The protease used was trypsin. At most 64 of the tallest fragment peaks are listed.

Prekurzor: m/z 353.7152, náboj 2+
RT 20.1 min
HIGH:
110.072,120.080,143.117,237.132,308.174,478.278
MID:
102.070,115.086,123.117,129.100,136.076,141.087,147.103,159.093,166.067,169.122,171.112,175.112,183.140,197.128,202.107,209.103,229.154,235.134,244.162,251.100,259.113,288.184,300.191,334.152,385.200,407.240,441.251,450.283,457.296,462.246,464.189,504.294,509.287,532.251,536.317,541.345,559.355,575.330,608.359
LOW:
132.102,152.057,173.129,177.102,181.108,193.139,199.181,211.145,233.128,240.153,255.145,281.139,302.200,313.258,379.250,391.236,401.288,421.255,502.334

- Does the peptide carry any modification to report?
  No, none to report.

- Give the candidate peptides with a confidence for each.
  GLVHAPI
Assignment confidence: probable

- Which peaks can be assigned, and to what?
  immonium H = 110.07; y1 = 132.10; a2 = 143.12; b2 = 171.11; y2-18 = 211.15; y2 = 229.15; y3 = 300.19; VHA internal = 308.17; b4 = 407.24; LVHA internal = 421.26; a5 = 450.28; b5 = 478.28; y5 = 536.32; b6 = 575.33

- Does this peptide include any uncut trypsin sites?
  Missed sites: 0.